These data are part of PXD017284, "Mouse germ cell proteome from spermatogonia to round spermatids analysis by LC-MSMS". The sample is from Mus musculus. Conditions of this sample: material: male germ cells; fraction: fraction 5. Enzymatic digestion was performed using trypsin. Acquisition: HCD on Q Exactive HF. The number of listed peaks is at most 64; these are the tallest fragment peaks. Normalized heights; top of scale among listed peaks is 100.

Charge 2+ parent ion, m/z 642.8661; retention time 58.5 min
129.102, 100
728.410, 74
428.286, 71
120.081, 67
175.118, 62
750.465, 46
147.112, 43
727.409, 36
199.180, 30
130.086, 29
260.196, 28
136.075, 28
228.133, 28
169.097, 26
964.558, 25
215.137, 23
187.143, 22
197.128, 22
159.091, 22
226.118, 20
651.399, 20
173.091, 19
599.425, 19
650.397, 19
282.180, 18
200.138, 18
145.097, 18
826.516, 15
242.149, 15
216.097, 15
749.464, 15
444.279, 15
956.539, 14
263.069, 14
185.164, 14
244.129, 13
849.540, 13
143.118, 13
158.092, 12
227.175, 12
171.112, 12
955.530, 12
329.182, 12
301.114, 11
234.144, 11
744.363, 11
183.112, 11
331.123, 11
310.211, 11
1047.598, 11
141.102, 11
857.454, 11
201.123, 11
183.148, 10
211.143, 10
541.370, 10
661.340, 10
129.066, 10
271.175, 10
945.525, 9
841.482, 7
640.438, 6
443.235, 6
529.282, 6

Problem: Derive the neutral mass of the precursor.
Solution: It comes to 1283.718 Da, via (m/z − 1.00728) × 2.

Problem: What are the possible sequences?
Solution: TNDKWVIPALK
Confidence in the match: 0.99
Alternative assignments: none in contention

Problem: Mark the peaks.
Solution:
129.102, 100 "y1-H2O"
728.410, 74 "n/a"
428.286, 71 "y4"
120.081, 67 "n/a"
175.118, 62 "n/a"
750.465, 46 "n/a"
147.112, 43 "y1"
727.409, 36 "n/a"
199.180, 30 "n/a"
130.086, 29 "y1-NH3"
260.196, 28 "y2"
136.075, 28 "n/a"
228.133, 28 "n/a"
169.097, 26 "n/a"
964.558, 25 "n/a"
215.137, 23 "n/a"
187.143, 22 "n/a"
197.128, 22 "n/a"
159.091, 22 "imm W"
226.118, 20 "n/a"
651.399, 20 "n/a"
173.091, 19 "n/a"
599.425, 19 "n/a"
650.397, 19 "n/a"
282.180, 18 "internal-IPA"
200.138, 18 "n/a"
145.097, 18 "n/a"
826.516, 15 "y7"
242.149, 15 "n/a"
216.097, 15 "b2"
749.464, 15 "n/a"
444.279, 15 "n/a"
956.539, 14 "n/a"
263.069, 14 "n/a"
185.164, 14 "n/a"
244.129, 13 "n/a"
849.540, 13 "n/a"
143.118, 13 "n/a"
158.092, 12 "n/a"
227.175, 12 "n/a"
171.112, 12 "n/a"
955.530, 12 "n/a"
329.182, 12 "n/a"
301.114, 11 "n/a"
234.144, 11 "n/a"
744.363, 11 "b6"
183.112, 11 "n/a"
331.123, 11 "b3"
310.211, 11 "internal-VIP"
1047.598, 11 "n/a"
141.102, 11 "n/a"
857.454, 11 "b7"
201.123, 11 "n/a"
183.148, 10 "n/a"
211.143, 10 "n/a"
541.370, 10 "y5"
661.340, 10 "n/a"
129.066, 10 "n/a"
271.175, 10 "n/a"
945.525, 9 "n/a"
841.482, 7 "n/a"
640.438, 6 "y6"
443.235, 6 "n/a"
529.282, 6 "n/a"

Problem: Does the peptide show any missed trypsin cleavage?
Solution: 1, namely after K4.

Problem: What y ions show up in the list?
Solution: y1, y2, y4, y5, y6 and y7.